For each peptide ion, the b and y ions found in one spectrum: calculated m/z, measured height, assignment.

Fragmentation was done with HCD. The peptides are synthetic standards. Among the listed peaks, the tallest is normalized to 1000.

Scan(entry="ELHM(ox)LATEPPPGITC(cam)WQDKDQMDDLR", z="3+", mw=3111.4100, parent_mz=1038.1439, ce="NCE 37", mzs=[175.119, 288.203, 380.193, 403.230, 527.228, 649.297, 711.349, 777.356, 812.397, 892.383, 941.440, 989.464, 1020.478, 1037.970, 1038.492, 1086.496, 1135.505, 1449.643], intensities=[320, 1000, 440, 190, 200, 90, 100, 240, 80, 140, 90, 110, 210, 190, 820, 170, 140, 100], ann=["y1+", "y2+", "b3+", "y3+", "b4+", "y5+", "b6+", "y6+", "b7+", "y7+", "b8+", "b17++", "y8+", "y17++", "b9+", "y18++", "y9+", "y11+"])

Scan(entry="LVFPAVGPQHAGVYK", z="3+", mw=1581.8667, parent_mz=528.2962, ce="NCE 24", mzs=[147.113, 213.160, 310.176, 360.228, 466.266, 478.751, 528.285, 537.303, 563.804, 612.330, 674.362, 685.864, 735.399, 899.473, 956.495, 1055.563, 1126.600], intensities=[10, 430, 30, 70, 10, 50, 100, 20, 100, 900, 10, 1000, 50, 30, 70, 20, 20], ann=["y1+", "b2+", "y2+", "b3+", "y4+", "y9++", "y10++", "y5+", "y11++", "y12++", "y6+", "y13++", "y14++", "y8+", "y9+", "y10+", "y11+"])

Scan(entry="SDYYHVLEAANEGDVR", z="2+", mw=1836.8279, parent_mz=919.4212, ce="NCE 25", mzs=[175.119, 274.187, 366.130, 446.236, 655.328, 666.252, 689.321, 736.860, 760.358, 765.320, 818.392, 831.396, 832.365, 878.404, 960.438, 1007.447, 1073.522, 1078.484, 1149.521, 1172.591, 1263.564, 1309.650, 1392.607, 1564.655, 1663.724], intensities=[60, 490, 130, 50, 570, 450, 120, 140, 170, 670, 360, 340, 20, 310, 410, 260, 1000, 120, 90, 510, 20, 220, 50, 260, 30], ann=["y1+", "y2+", "b3+", "y4+", "y12++", "b5+", "y6+", "y13++", "y7+", "b6+", "y14++", "y8+", "b15++", "b7+", "y9+", "b8+", "y10+", "b9+", "b10+", "y11+", "b11+", "y12+", "b12+", "b14+", "b15+"])

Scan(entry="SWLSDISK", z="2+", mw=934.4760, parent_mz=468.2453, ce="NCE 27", mzs=[147.113, 234.145, 274.119, 347.229, 387.203, 424.729, 462.256, 549.288, 662.372, 848.451], intensities=[10, 80, 460, 40, 20, 30, 30, 300, 1000, 20], ann=["y1+", "y2+", "b2+", "y3+", "b3+", "y7++", "y4+", "y5+", "y6+", "y7+"])

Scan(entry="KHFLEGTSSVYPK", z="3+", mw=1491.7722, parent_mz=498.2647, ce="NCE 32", mzs=[147.113, 244.166, 263.660, 266.161, 328.182, 356.692, 391.208, 407.229, 413.230, 494.248, 506.297, 526.314, 593.329, 655.356, 673.841, 680.361, 712.378, 781.409, 813.425, 838.430, 967.473, 987.489, 1086.558], intensities=[130, 1000, 20, 120, 30, 50, 10, 420, 140, 20, 150, 80, 330, 80, 30, 450, 90, 60, 40, 160, 40, 40, 30], ann=["y1+", "y2+", "b4++", "b2+", "b5++", "b6++", "y7++", "y3+", "b3+", "b9++", "y4+", "b4+", "y5+", "b5+", "b12++", "y6+", "b6+", "y7+", "b7+", "y8+", "y9+", "b9+", "b10+"])

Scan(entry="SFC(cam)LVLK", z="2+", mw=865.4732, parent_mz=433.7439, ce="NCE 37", mzs=[147.113, 235.108, 260.197, 359.265, 395.138, 472.349, 632.380, 779.448], intensities=[789, 173, 1000, 461, 212, 289, 673, 38], ann=["y1+", "b2+", "y2+", "y3+", "b3+", "y4+", "y5+", "y6+"])

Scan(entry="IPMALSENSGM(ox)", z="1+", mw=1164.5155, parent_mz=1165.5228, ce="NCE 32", mzs=[166.053, 211.144, 223.075, 310.107, 342.185, 413.222, 424.150, 526.306, 553.192, 613.338, 640.224, 742.380, 753.308, 824.345, 856.423, 943.455, 1052.439], intensities=[90, 120, 100, 110, 130, 1000, 100, 200, 40, 90, 70, 90, 50, 30, 120, 50, 130], ann=["y1+", "b2+", "y2+", "y3+", "b3+", "b4+", "y4+", "b5+", "y5+", "b6+", "y6+", "b7+", "y7+", "y8+", "b8+", "b9+", "y10+"])

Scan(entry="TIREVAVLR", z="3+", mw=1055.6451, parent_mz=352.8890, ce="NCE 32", mzs=[175.119, 186.124, 215.139, 288.203, 371.240, 387.271, 421.764, 458.309, 478.306, 500.283, 557.377, 599.351, 670.388, 686.420], intensities=[1000, 60, 40, 530, 220, 430, 280, 440, 250, 270, 70, 140, 100, 90], ann=["y1+", "b3++", "b2+", "y2+", "b3+", "y3+", "y7++", "y4+", "y8++", "b4+", "y5+", "b5+", "b6+", "y6+"])